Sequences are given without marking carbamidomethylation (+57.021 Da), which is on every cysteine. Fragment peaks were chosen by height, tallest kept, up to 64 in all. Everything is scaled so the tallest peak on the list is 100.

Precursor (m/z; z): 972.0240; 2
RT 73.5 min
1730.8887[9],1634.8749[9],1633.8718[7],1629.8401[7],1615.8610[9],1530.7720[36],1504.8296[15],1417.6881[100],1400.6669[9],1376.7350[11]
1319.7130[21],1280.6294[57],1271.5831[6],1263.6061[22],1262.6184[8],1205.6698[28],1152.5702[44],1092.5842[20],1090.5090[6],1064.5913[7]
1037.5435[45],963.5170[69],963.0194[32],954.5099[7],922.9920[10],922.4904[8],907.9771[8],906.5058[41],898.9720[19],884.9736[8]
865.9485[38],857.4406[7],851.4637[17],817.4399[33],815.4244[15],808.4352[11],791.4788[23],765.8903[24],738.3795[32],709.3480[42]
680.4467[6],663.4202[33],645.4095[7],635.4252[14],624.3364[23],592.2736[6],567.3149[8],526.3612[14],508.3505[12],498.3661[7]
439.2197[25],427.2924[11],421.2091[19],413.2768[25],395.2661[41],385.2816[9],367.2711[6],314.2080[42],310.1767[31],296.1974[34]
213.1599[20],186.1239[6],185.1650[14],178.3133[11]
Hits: {"VLTVLHQDWLNGKEYK": "firm"}
Intensity explained: 95%; Bond coverage: 15 of 15
Annotated peaks:
y2	310.1767
y3	439.2197
y4	567.3149
y5	624.3364
y6	738.3795
y7	851.4637
y8	1037.5435
y9	1152.5702
y10	1280.6294
y11	1417.6881
y11^2	709.3480
y12	1530.7720
y12^2	765.8903
y13	1629.8401
y13^2	815.4244
y14	1730.8887
y14^2	865.9485
y15^2	922.4904
b2	213.1599
b3	314.2080
b4	413.2768
b5	526.3612
b6	663.4202
b7	791.4788
b8	906.5058
b9	1092.5842
b10	1205.6698
b11	1319.7130
b12	1376.7350
b13	1504.8296
b14	1633.8718
b14^2	817.4399
b15^2	898.9720
y3-18	421.2091
y10-18	1262.6184
y10-17	1263.6061
y11-17	1400.6669
y14-17^2	857.4406
b3-18	296.1974
b4-18	395.2661
b5-18	508.3505
b6-18	645.4095
b14-18	1615.8610
b14-18^2	808.4352
a2	185.1650
a4	385.2816
a5	498.3661
a6	635.4252
a9	1064.5913
p-18^2	963.0194
p-17^2	963.5170
internal GK	186.1239
internal LTVL	427.2924
y15^2 M+1	922.9920
b14 M+1	1634.8749

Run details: Taxon: Homo sapiens. The study asks whether a non-polymerizing form of uromodulin that keeps the external hydrophobic patch (THP+EHP) exists in urine and serum. Uromodulin was immunoprecipitated from human urine (after removing polymerizing THP) or from serum and digested with trypsin or chymotrypsin to map its C terminus by LC-MS/MS with different fragmentation modes. The protease used was trypsin. Peptides were fragmented with HCD.